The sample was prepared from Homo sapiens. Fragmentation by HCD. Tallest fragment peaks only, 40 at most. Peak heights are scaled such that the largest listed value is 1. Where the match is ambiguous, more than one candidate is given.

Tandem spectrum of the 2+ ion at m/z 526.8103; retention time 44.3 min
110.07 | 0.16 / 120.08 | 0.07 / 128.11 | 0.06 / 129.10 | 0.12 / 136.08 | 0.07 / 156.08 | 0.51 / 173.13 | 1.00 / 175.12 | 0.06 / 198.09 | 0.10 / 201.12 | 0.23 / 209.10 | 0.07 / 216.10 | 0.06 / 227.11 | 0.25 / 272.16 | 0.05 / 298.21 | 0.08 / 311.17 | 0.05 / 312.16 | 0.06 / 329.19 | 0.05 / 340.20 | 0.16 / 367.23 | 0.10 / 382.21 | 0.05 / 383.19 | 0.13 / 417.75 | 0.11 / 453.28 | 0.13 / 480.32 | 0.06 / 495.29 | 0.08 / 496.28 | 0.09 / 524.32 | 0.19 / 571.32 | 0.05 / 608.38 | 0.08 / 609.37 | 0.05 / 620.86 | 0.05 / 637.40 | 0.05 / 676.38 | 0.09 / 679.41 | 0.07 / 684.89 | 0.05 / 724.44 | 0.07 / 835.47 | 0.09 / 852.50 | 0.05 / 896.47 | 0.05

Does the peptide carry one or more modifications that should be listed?
No, there is none to report.

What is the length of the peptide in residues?
It has 10 residues.

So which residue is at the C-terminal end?
Histidine (H)

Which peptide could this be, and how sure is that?
TVQSIALLAH
Confidence: 0.99

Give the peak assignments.
173.13 a2; 156.08 y1; 227.11 y2; 201.12 b2; 524.32 y5; 110.07 immonium H; 340.20 y3; 453.28 y4; 417.75 y8-H2O(2+); 198.09 int. QS-H2O; 835.47 y8-NH3; 298.21 int. IAL; 724.44 y7; 209.10 y2-H2O; 312.16 b3-NH3; 216.10 int. QS; 637.40 y6; 272.16 int. SIA; 852.50 y8; 311.17 b3-H2O